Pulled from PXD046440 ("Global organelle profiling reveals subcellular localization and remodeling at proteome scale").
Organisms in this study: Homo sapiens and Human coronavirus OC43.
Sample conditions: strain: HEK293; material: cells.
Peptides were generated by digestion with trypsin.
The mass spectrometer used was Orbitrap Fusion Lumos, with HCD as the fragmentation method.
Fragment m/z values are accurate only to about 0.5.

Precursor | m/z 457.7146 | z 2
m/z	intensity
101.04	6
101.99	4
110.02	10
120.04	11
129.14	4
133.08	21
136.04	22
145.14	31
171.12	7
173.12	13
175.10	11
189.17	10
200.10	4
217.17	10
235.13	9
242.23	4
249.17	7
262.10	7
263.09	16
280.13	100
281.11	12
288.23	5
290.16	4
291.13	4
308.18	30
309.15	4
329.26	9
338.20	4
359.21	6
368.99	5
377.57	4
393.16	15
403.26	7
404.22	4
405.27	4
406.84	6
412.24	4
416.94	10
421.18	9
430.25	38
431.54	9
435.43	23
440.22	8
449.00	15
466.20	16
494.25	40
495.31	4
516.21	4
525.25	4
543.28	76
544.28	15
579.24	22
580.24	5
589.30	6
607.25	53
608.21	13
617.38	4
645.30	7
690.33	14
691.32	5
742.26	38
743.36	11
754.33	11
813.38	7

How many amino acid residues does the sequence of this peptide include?
Residue count: 7.

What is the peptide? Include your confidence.
C(+57.02)FLTAM(+15.99)R 99%

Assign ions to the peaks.
120.04 (F immonium); 133.08 (a1); 175.10 (y1); 280.13 (a2); 290.16 (b2-18); 308.18 (b2); 393.16 (y3 or a3); 403.26 (b3-18); 421.18 (b3); 449.00 (prec-18^2+); 494.25 (y4); 495.31 (y4 M+1); 589.30 (y5-18); 607.25 (y5); 608.21 (y5 M+1); 754.33 (y6)

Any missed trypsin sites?
None present.